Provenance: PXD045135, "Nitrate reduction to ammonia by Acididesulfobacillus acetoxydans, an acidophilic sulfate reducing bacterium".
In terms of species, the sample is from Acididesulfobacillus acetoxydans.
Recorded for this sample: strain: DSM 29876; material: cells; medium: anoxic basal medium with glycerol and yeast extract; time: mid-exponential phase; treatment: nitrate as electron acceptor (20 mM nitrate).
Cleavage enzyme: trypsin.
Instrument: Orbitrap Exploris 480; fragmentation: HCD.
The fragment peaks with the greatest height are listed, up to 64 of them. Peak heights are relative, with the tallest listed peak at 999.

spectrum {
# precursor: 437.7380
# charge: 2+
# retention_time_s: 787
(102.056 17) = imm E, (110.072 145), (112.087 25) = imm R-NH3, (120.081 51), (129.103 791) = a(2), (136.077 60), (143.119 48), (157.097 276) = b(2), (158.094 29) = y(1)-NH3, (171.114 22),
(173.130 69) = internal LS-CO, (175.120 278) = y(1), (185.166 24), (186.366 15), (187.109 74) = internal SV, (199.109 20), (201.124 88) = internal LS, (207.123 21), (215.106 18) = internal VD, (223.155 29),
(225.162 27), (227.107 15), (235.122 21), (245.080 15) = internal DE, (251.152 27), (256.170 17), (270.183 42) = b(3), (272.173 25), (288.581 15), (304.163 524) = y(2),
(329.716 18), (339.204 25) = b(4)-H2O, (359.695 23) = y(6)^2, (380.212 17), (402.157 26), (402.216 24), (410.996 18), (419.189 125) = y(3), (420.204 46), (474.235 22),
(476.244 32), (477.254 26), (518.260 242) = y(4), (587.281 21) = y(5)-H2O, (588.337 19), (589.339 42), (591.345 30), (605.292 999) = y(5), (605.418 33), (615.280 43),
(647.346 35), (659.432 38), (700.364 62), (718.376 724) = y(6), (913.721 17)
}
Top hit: GVLSVDER, probability 0.99
Modified residues: none
Molecular formula: C36H63N11O14
Calculated monoisotopic mass: 873.4556 Da
Precursor error: +6.7 ppm
Matched intensity: 80%
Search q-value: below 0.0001
Species: Acididesulfobacillus acetoxydans
Measured neutral mass: 873.461 Da
Order not fixed by the main ion series: G1-V2